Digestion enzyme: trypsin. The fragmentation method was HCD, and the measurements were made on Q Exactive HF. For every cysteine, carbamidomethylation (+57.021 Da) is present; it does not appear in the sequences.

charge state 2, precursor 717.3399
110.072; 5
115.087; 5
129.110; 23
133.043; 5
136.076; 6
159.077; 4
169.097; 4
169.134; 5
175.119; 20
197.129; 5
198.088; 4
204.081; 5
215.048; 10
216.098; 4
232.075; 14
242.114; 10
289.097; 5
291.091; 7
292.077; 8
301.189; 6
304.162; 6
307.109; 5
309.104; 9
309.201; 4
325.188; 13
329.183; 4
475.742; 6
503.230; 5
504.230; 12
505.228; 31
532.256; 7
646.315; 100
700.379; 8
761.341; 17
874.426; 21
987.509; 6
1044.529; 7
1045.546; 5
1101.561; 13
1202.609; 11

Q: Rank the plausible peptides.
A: ACTGGIIDPSTGER [high, 99%]

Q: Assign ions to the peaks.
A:
646.32 → y6
874.43 → y8
175.12 → y1
761.34 → y7
232.08 → b2
1101.56 → y11
1202.61 → y12
1044.53 → y10
987.51 → y9
304.16 → y2
133.04 → C(cam) immonium
204.08 → a2
216.10 → int. TGG
159.08 → int. TG
329.18 → int. TGGI
198.09 → int. TGG-H2O

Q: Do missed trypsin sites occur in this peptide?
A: Missed cleavages: none.

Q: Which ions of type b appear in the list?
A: b2.

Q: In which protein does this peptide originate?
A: Plectin (PLEC, Q15149), residues 4453 to 4466.

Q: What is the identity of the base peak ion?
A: The identity of the m/z 646.315 peak is y6: the last 6 residues (PSTGER), charge 1+.